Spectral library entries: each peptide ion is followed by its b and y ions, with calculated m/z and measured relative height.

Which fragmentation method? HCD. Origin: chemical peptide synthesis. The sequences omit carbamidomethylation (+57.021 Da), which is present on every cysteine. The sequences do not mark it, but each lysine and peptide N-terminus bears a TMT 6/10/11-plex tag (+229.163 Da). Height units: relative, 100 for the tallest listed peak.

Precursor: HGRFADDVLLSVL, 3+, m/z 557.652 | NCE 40
```text
514.759; 100 b7++
564.293; 41 b8++
620.835; 33 b9++
457.246; 12 b6++
132.102; 9 y1
1028.511; 9 b7
1127.579; 6 b8
677.377; 5 b10++
231.170; 4 y2
1240.664; 4 b9
720.893; 2 b11++
913.484; 2 b6
290.679; 1 b3++
367.229; 1 b1
```

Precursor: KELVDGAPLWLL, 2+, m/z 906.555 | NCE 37
```text
586.358; 100 b7++
691.426; 48 b9++
634.884; 43 b8++
550.839; 26 b6++
1171.709; 20 b7
1043.650; 12 b5
1100.672; 9 b6
716.471; 6 b2
587.428; 5 b1
829.555; 5 b3
928.623; 5 b4
1381.846; 5 b9
245.186; 3 y2
784.466; 3 b10++
641.402; 2 y5
1268.761; 2 b8
431.265; 1 y3
841.008; 1 b11++
```

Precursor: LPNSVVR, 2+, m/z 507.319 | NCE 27
```text
343.254; 100 b1
175.119; 90 y1
671.383; 57 y6
740.450; 22 b5
839.519; 20 b6
641.382; 10 b4
274.187; 3 y2
336.195; 3 y6++
554.350; 3 b3
574.331; 1 y5
```

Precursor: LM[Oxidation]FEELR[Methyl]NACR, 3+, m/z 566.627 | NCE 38
```text
402.219; 100 y6++
520.230; 27 y4
175.119; 25 y1
343.254; 23 b1
466.740; 19 y7++
604.796; 12 y9++
490.290; 10 b2
406.187; 8 y3
895.443; 6 b5
637.358; 5 b3
335.150; 4 y2
766.401; 3 b4
682.366; 2 b9++
762.381; 2 b10++
```

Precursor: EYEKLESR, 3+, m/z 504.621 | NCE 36
```text
625.855; 100 b6++
262.151; 75 y2
504.278; 72 y4
504.792; 71 b4++
669.371; 31 b7++
175.119; 27 y1
561.334; 27 b5++
577.324; 14 y7++
359.213; 11 b1
431.271; 9 y5++
651.319; 9 b3
495.793; 6 y6++
522.276; 6 b2
391.194; 2 y3
```